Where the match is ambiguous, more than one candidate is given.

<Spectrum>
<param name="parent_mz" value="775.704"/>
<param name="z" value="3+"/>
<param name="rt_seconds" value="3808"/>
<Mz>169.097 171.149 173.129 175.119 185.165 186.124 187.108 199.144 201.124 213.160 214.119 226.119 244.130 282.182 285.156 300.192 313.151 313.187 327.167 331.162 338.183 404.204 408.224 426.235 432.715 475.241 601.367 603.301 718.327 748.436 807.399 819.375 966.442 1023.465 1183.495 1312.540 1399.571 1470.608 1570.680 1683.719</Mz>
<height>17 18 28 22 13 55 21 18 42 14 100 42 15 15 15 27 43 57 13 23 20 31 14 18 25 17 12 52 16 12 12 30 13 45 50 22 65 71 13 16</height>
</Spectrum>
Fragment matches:
175.119	y1
338.183	y2
475.241	y3
603.301	y4
718.327	y5
819.375	y6
966.442	y7
1023.465	y8
1183.495	y9
1312.540	y10
1399.571	y11
1470.608	y12
1683.719	y14
244.130	b3
331.162	b4
226.119	b3-18
313.151	b4-18
426.235	b5-18
169.097	internal-SV-18
171.149	internal-VV-28
173.129	internal-SL-28
185.165	internal-LV-28
186.124	internal-VN-28
187.108	internal-SV
199.144	internal-VV
201.124	internal-SL
213.160	internal-LV
214.119	internal-VN
282.182	internal-VSL-18
285.156	internal-NVA
300.192	internal-VSL
313.187	internal-VVN
Proposed sequence: GSVSLVVNVASEC[+57.0215]GFTDQHYR [confident]
Calculated monoisotopic mass: 2324.0855 Da
Bonds covered: 15 of 20
Organism: Homo sapiens
Observed mass: 2324.090 Da
Order not fixed by the main ion series: G1-V3, L5-V7, N8-V9

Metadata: Material from Homo sapiens was analysed. Sample conditions: clinical group: histologically normal; time: fetal; material: gut; extract: SDS-PAGE gel protein fractionation; method: gel fractionation, LTQ Orbitrap Velos; fraction: 21. Digestion: trypsin. Ion dissociation was performed by HCD.